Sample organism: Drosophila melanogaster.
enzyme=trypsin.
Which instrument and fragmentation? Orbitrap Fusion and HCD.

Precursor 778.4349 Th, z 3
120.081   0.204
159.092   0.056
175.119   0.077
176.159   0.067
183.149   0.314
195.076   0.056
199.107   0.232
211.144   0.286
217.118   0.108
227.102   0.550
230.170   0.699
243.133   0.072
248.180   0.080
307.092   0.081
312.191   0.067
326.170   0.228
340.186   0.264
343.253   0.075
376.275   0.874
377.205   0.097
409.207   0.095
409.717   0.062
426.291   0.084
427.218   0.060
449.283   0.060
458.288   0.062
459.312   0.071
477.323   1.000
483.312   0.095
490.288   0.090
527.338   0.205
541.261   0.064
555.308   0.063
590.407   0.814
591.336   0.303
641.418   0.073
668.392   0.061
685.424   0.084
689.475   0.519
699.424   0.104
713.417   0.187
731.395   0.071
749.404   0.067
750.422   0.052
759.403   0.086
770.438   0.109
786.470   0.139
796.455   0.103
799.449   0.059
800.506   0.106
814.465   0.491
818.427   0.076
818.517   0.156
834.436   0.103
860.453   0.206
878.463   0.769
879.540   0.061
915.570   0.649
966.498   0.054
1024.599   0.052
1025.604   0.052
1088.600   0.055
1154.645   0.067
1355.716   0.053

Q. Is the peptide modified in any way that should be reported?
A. Yes. To be listed: a TMT 6/10/11-plex tag on the N-terminus, oxidation on M1 and a TMT 6/10/11-plex tag on K16.

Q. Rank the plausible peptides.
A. (+229.16)-M(+15.99)LTWTPLESNPEVLTK(+229.16) [0.99]

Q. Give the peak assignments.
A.
ion	m/z
y1 +K(+229.16)	376.275
y2 +T	477.323
y3 +L	590.407
y4 +V	689.475
y5 +E	818.517
y6 +P	915.570
y6 2+	458.288
b1 +(+229.16)-M(+15.99)	377.205
b2 +L	490.288
b3 +T	591.336
b5 +WT	878.463
b7 +PL	1088.600
y2-H2O	459.312
y5-H2O	800.506
y6-H2O 2+	449.283
b2-CH4SO	426.291
b3-CH4SO	527.338
b4-CH4SO	713.417
b4-H2O	759.403
b5-CH4SO	814.465
b5-H2O	860.453
b7-CH4SO	1024.599
internal PL-CO	183.149
internal TP	199.107
internal PL	211.144
internal PE	227.102
internal LE	243.133
internal TPL	312.191
internal PEV	326.170
internal PLE	340.186
internal PLES	427.218
internal PLESN	541.261
immonium W	159.092
tag ion	230.170
b7-CH4SO M+1	1025.604

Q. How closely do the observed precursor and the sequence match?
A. The theoretical value, m/z 778.4324, yields a relative error of +3.2 ppm.

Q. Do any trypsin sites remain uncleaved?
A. The peptide contains none.